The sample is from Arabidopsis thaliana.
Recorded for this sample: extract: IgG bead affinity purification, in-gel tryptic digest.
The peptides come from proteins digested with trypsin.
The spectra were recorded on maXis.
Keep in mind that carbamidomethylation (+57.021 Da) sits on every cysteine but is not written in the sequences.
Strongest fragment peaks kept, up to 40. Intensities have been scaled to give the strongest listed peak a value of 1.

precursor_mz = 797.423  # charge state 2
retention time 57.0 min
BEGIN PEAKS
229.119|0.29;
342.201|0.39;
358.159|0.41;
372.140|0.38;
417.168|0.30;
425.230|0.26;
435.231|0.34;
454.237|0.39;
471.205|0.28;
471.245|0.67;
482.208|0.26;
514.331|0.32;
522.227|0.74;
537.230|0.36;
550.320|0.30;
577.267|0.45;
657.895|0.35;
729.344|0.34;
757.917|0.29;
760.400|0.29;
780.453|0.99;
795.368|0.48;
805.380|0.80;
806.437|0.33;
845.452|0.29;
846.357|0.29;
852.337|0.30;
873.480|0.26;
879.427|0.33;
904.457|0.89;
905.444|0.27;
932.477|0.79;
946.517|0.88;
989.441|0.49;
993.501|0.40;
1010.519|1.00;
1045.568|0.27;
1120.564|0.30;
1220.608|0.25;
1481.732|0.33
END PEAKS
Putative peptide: LDLELPALLYM[+15.9949]MR [50%]; alternatively LDLELPALLYMM[+15.9949]R [40%]
From protein: ABC transporter F family member 1 (ABCF1, Q9FJH6)
Assigned peaks (first sequence): b2 = 229.119, b3 = 342.201, b4 = 471.245, y5 = 729.344, y8-64 = 946.517, y8 = 1010.519